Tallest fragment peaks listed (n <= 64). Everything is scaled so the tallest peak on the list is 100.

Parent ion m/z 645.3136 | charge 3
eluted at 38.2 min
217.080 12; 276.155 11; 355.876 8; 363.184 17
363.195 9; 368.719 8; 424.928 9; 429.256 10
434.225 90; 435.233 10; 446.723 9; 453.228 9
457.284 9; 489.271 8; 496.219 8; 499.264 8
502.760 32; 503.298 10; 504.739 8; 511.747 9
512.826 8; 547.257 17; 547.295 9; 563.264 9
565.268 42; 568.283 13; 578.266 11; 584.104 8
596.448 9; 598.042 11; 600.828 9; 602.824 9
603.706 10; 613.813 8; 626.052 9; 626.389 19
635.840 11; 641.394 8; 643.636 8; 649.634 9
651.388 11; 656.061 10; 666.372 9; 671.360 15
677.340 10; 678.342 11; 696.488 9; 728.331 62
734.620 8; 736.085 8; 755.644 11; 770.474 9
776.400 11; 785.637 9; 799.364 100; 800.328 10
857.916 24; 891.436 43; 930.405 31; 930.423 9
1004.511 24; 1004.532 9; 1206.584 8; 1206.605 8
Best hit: GYSNRVVDLMAYMASKE
How sure: very strong, 99%
Mods: none
Calculated mass: 1932.9074 Da
Mass error: +6.0 ppm
Share of listed intensity explained: 54%
Bond coverage: 11 of 16
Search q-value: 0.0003
Neutral mass: 1932.919 Da
Order taken from the database: G1-R5, K16-E17
Matched peaks: 799.364 is y7 | 434.225 is y4 | 728.331 is y6 | 891.436 is b8 | 565.268 is y5 | 502.760 is b9^2+ | 930.405 is y8 | 1004.511 is b9 | 547.257 is y5-18 | 363.184 is y3 | 568.283 is b10^2+ | 276.155 is y2 | 578.266 is b5 | 776.400 is b7 | 677.340 is b6 | 930.423 is y16-17^2+ | 1206.584 is b11

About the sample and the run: Taxon: Mus musculus. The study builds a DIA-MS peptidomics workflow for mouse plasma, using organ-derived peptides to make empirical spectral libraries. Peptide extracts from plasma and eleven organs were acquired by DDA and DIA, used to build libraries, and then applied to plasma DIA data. Sample conditions: material: muscle; extract: endogenous peptide extract. Data were acquired on peptides that had not been treated with a protease. Spectra were acquired on timsTOF HT.